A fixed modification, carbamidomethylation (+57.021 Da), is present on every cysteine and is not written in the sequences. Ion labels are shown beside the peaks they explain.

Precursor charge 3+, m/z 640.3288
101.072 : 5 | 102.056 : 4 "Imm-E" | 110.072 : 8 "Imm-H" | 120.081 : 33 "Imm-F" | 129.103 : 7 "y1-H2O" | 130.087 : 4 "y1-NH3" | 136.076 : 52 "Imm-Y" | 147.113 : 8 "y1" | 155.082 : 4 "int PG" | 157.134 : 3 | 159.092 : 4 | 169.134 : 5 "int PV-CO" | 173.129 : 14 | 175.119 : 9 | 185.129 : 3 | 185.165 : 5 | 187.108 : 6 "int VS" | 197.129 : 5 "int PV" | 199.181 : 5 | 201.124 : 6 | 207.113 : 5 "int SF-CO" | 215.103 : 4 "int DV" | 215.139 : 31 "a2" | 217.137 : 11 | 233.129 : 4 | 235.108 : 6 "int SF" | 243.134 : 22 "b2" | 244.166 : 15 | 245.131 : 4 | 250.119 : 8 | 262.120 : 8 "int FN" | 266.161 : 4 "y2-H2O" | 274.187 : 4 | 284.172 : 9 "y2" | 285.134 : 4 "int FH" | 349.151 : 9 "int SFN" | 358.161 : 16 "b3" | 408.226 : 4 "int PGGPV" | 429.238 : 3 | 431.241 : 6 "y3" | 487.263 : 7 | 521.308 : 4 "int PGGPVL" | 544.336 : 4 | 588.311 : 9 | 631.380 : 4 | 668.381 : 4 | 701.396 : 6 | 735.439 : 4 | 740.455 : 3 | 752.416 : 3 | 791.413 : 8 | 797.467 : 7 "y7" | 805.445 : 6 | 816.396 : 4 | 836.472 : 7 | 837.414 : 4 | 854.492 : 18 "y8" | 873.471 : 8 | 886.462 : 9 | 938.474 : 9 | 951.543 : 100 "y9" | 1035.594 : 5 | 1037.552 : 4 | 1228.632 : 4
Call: LEDVSFNYPGGPVLFHK, very high, 99%
Molecular formula: C91H131N21O25; Calculated mass: 1917.9625 Da; Precursor mass error: +1.1 ppm; Share of listed intensity explained: 65%; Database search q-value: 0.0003; Protein match: ATP-binding cassette protein, putative (Tb10.329.0040, Q389P2); Protein positions: 397-413; Protein's organism: Trypanosoma brucei; Precursor neutral mass: 1917.965 Da; Order taken from the database: L1-E2, V4-Y8, G11-L14

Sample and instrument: Sampled organism(s): Trypanosoma brucei. The sample: material: cells; time: bloodstream form. Digestion of the proteins employed trypsin. Analysis was carried out on Q Exactive. Peaks come from MaxQuant's processed lists, in which most multiply charged fragments are given as 1+.